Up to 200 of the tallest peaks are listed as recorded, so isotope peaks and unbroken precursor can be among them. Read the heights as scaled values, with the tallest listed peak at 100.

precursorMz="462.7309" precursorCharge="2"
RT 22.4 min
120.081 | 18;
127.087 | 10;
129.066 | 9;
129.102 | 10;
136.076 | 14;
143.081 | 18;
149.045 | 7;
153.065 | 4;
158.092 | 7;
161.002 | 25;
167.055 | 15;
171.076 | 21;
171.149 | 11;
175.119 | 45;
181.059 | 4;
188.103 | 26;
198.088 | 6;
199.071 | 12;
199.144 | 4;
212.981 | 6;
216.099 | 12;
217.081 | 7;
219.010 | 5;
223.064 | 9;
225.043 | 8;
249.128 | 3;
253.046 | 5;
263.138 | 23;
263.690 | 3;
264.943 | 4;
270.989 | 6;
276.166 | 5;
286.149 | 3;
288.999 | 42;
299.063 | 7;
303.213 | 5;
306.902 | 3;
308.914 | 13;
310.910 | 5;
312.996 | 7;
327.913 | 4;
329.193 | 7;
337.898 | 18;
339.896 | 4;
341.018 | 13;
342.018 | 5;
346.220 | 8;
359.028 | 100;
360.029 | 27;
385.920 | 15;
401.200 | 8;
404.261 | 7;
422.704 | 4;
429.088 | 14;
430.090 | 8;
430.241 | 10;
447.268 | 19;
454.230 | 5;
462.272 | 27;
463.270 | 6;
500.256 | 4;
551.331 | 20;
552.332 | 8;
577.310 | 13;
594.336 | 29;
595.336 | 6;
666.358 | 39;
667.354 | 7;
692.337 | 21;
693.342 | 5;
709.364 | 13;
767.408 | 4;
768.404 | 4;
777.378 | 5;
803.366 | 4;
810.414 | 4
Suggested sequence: NTDFTK[+43.0058]R
How sure: 90%
PTMs: carbamylation on K6 | Calculated monoisotopic mass: 923.4461 Da | Error: +1.2 ppm | Share of listed intensity explained: 28% | Cleavages seen: 6 of 6 | From protein: Uncharacterized protein (PTSG_04319, F2U875) | Position in protein: 478-484 | Protein's organism: Salpingoeca rosetta | Neutral mass: 923.447 Da
Peak annotations: 120.081 [Imm-F], 158.092 [y1-NH3+], 175.119 [y1+], 188.103 [a2+], 198.088 [b2-H2O+], 199.071 [b2-NH3+], 216.099 [b2+], 329.193 [y2-NH3+], 346.220 [y2+], 430.241 [y3-NH3+], 447.268 [y3+], 577.310 [y4-NH3+], 594.336 [y4+], 595.336 [y4+ 13C], 692.337 [y5-NH3+], 693.342 [y5-NH3+ 13C], 709.364 [y5+], 810.414 [y6+]

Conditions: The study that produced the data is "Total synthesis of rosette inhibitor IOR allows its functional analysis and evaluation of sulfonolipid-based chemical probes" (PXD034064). enzyme=trypsin.